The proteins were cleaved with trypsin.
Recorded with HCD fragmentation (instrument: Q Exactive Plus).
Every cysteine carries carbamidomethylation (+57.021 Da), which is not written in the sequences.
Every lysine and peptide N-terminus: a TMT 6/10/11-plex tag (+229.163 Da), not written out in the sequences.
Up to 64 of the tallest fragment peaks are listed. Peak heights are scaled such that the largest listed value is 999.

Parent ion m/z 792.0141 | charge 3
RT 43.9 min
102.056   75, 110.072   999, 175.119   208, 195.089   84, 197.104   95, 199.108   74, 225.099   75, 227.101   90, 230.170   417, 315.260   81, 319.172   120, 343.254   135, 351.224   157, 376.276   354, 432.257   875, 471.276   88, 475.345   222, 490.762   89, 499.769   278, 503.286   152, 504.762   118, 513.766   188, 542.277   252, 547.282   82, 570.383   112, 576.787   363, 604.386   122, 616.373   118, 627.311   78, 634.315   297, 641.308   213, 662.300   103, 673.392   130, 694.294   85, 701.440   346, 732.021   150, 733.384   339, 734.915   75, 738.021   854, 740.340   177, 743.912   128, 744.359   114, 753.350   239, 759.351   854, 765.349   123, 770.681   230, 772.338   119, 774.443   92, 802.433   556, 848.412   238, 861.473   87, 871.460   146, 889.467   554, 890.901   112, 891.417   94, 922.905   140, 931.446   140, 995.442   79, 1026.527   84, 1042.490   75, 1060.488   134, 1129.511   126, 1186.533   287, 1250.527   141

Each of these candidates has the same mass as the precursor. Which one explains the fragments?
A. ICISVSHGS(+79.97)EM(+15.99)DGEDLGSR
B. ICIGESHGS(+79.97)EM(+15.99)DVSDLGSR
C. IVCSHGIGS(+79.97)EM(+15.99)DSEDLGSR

B, peptide ICIGESHGS(+79.97)EM(+15.99)DVSDLGSR.

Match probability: 0.99
Peaks accounted for:
102.056: imm(E)
110.072: imm(H)
175.119: y1
195.089: int. HG
197.104: int. SH-28
225.099: int. SH
230.170: tag ion
315.260: a1
319.172: y3
343.254: b1
432.257: y4
503.286: b2
504.762: b7-18^2
513.766: b7^2
542.277: b8^2
547.282: y5
576.787: b9-98^2
616.373: b3
634.315: y6
641.308: b10-98^2
673.392: b4
694.294: y13-98^2
733.384: y7
759.351: parent-98^3
770.681: parent-64^3
772.338: b12-98^2
774.443: a5
802.433: b5
848.412: y8
861.473: a6
871.460: b6-18
889.467: b6
922.905: b15-98^2
931.446: y9-64
995.442: y9
1026.527: b7
1060.488: y10-64